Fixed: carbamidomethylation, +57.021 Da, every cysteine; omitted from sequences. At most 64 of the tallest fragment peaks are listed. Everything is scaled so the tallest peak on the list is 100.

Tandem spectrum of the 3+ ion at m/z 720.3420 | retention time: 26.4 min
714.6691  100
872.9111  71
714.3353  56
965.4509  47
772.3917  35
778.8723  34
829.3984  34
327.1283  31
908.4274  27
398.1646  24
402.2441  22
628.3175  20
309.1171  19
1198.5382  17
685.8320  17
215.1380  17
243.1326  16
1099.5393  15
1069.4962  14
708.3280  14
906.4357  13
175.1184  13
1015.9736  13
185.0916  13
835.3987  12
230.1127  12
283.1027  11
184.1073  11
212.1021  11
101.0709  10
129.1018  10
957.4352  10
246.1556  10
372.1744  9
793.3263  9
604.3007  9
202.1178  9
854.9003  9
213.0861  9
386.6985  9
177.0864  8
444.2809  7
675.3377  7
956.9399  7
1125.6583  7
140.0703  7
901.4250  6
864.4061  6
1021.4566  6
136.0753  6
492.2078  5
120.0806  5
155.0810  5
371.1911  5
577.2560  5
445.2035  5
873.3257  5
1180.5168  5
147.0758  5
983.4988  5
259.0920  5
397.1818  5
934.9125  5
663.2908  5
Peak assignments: y1 = 175.12 | y3 = 402.24 | y5 = 604.30 | y6 = 675.34 | y7 = 772.39 | y7^2+ = 386.70 | y8 = 901.43 | y10 = 1099.54 | y11^2+ = 628.32 | y12^2+ = 685.83 | y13^2+ = 778.87 | y14^2+ = 829.40 | y15^2+ = 872.91 | y16^2+ = 908.43 | y17^2+ = 965.45 | y18^2+ = 1015.97 | b2 = 230.11 | y15-17^2+ = 864.41 | y17-17^2+ = 956.94 | b2-18 = 212.10 | b2-17 = 213.09 | b3-17 = 327.13 | b4-18 = 397.18 | b4-17 = 398.16 | a1 = 101.07 | a2 = 202.12 | prec-18^3+ = 714.34 | prec-17^3+ = 714.67 | y17-17^2+ iso1 = 957.44
Proposed peptide: QTNASTWDRPTEPASDQVR
Confidence: very high
PTMs: none
Formula: C89H139N29O34
Mass error: +0.1 ppm
Backbone bonds with an ion: 15 of 18
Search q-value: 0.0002
Precursor neutral mass: 2158.004 Da

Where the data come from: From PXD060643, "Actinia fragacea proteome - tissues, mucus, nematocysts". Sample: Actinia fragacea. Sample conditions: extract: SDT buffer protein extract, trypsin digest. Digestion protease: trypsin. Instrument of acquisition: Q Exactive HF.